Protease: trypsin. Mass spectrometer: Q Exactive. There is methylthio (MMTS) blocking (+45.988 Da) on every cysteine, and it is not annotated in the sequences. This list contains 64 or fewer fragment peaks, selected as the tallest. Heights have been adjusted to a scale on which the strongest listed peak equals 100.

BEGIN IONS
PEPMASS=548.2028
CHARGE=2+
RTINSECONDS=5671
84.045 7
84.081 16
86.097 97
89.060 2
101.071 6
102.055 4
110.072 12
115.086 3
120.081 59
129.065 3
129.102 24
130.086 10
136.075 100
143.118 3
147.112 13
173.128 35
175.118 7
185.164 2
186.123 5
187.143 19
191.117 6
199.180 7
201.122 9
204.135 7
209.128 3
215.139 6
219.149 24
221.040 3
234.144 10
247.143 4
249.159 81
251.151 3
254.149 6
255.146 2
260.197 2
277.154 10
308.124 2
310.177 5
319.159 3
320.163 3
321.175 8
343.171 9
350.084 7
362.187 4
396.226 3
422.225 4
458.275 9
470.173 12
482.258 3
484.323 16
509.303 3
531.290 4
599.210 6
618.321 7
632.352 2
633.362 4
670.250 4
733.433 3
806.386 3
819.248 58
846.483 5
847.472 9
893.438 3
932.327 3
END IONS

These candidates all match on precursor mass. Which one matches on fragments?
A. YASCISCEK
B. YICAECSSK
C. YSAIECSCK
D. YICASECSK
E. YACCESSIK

Answer: B
A count of matched b and y ions gives 2 for A, 9 for B, 2 for C, 7 for D and 3 for E.

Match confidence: confident
Peak identities:
imm E-H2O	84.045
imm K-NH3	84.081
imm L/I	86.097
imm E	102.055
y1-H2O	129.102
y1-NH3	130.086
imm Y	136.075
y1	147.112
int CA	221.040
y2	234.144
a2	249.159
b2	277.154
y3	321.175
int CAE	350.084
y4	470.173
y5	599.210
y6	670.250
y7	819.248
y8	932.327